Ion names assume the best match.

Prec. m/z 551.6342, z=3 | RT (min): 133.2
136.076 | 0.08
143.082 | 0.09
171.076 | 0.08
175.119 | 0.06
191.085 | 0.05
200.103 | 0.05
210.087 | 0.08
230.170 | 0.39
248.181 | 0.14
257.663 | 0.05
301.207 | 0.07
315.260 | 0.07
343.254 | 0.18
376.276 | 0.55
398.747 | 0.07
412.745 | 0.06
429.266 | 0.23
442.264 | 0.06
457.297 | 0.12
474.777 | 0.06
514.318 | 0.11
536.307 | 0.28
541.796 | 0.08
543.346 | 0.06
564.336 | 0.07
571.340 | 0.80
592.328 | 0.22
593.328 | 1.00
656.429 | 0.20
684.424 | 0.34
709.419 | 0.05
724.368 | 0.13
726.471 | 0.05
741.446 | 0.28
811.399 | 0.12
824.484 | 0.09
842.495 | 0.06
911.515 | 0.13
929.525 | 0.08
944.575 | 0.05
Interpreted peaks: cleaved tag = 230.170, a_1 = 315.260, b_1 = 343.254, y_1 = 376.276, b_2 = 457.297, b_3 = 514.318, y_2 = 536.307, a_4 = 543.346, b_4 = 571.340, y_3 = 593.328, a_5 = 656.429, b_5 = 684.424, y_4 = 724.368, b_6 = 741.446, y_5 = 811.399, b_7-H2O = 824.484, b_7 = 842.495, b_8-H2O = 911.515, b_8 = 929.525
Proposed sequence: [+229.1629]-LNGGLGTSMGC[+57.0215]K[+229.1629]
Confidence in the match: 99%
PTMs: a TMT 6/10/11-plex tag on the N-terminus, carbamidomethylation on C11 and a TMT 6/10/11-plex tag on K12
Formula: C63[13C]8H123N17[15N]2O21S2
Calculated monoisotopic mass: 1651.8791 Da
Error: +1.0 ppm
Backbone bonds with an ion: 11 of 11
Organism: Homo sapiens
Measured neutral mass: 1651.881 Da
Residues whose order the peaks leave open: none

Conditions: Sample: Homo sapiens. Sample details: material: lung tissue; clinical group: never-smoker lung adenocarcinoma without EGFR or ALK alteration; extract: tryptic peptides, high-pH reversed-phase fraction, global proteome; fraction: 18. The peptides come from proteins digested with trypsin. Fragmentation: HCD; instrument: Q Exactive.